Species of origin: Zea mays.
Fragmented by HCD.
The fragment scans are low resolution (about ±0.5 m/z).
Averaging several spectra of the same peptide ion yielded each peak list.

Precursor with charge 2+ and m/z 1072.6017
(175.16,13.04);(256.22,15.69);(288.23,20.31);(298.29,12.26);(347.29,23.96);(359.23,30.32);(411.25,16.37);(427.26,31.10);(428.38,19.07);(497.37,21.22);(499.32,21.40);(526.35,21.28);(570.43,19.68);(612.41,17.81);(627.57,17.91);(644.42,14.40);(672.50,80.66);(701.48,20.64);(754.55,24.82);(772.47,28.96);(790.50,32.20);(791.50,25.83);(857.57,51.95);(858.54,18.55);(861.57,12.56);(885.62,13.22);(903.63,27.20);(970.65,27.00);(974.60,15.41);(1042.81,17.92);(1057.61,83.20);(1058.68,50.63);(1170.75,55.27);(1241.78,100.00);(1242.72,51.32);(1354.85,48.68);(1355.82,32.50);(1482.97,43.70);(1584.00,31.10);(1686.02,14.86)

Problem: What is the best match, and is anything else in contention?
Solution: IAAGFTTGAIAISIANPTDLVK (99%)

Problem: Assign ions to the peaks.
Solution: 1241.78: y12 | 1057.61: y10 | 672.50: y6 | 1170.75: y11 | 857.57: y8 | 1242.72: y12 isotope | 1058.68: y10 isotope | 1354.85: y13 | 1482.97: y15 | 1355.82: y13 isotope | 790.50: b9 | 1584.00: y16 | 359.23: y3 | 772.47: b9-H2O | 903.63: b10 | 970.65: y9 | 701.48: b8-H2O | 858.54: y8 isotope | 612.41: y12-H2O^2+ | 256.22: b3 | 974.60: b11 | 644.42: b7-H2O | 885.62: b10-H2O

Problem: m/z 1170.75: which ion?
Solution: The m/z 1170.75 peak is y11, meaning the last 11 residues (ISIANPTDLVK), charge 1+.

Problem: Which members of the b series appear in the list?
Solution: b3, b9, b10 and b11.